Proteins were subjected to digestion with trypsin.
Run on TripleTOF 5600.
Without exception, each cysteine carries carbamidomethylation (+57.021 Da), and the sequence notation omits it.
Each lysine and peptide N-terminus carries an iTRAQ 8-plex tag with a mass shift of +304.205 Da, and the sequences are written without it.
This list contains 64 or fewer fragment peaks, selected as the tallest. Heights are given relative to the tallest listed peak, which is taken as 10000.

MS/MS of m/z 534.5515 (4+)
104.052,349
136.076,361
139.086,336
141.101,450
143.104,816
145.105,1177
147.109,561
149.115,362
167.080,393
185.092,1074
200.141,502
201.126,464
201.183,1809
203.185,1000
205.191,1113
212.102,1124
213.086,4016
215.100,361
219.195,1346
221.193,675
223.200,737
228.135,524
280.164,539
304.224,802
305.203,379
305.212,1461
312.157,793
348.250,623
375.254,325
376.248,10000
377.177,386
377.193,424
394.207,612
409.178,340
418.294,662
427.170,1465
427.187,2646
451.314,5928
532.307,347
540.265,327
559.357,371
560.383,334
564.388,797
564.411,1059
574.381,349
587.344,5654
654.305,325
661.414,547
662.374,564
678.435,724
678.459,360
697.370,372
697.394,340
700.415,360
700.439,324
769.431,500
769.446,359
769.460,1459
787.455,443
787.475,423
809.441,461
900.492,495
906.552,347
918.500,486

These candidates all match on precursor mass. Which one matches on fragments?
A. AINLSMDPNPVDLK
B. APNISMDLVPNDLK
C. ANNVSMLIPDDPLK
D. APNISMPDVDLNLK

APNISMPDVDLNLK, labeled D. How many b and y ions match? 3 for A, 7 for B, 3 for C and 9 for D.

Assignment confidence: 99%
Labelled peaks: 104.052 immonium M; 185.092 internal PD-CO; 212.102 internal PN; 213.086 internal PD; 215.100 internal DV; 228.135 internal NI; 305.212 tag ion; 312.157 internal PDV; 348.250 a(1); 376.248 b(1); 451.314 y(1); 540.265 internal PDVDL; 559.357 a(3); 564.411 y(2); 587.344 b(3); 654.305 internal PDVDLN; 661.414 y(3)-NH3; 678.435 y(3); 700.439 b(4); 769.446 b(5)-H2O; 787.455 b(5); 900.492 b(6)-H2O; 906.552 y(5); 918.500 b(6)